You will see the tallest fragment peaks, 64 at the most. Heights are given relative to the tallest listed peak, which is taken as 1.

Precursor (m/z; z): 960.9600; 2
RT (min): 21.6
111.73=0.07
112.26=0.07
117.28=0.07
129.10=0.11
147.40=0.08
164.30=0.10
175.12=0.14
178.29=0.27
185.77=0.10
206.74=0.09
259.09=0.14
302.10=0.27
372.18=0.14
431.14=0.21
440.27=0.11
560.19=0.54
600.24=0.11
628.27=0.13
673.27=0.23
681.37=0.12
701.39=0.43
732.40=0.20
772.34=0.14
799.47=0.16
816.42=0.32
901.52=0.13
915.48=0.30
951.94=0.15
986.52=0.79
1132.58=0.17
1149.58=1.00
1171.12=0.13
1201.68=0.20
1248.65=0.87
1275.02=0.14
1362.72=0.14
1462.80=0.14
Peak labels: y1 = 175.12, EE internal = 259.09, b3 = 302.10, b4 = 431.14, b5 = 560.19, b6 = 673.27, y11^2 = 681.37, y5 = 701.39, b7 = 772.34, y6 = 816.42, y7 = 915.48, y8 = 986.52, y9 = 1149.58, y10 = 1248.65
Best match: DGEEEIVYAVDFNHKR
Match confidence: 99%
Molecular formula: C84H125N23O29 | Theoretical neutral mass: 1919.9014 Da | Error: +2.1 ppm | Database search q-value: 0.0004 | Taxon: Homo sapiens | Observed mass: 1919.905 Da | Residues the ladder does not order: D1-E3, F12-K15

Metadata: The sample analysed here came from Homo sapiens. Sample conditions: strain: HepG2; material: cell lysate; extract: biotinylated RNA probe streptavidin pull-down; fraction: gel band 03. For digestion, trypsin was used. The instrument used was Orbitrap Fusion Lumos.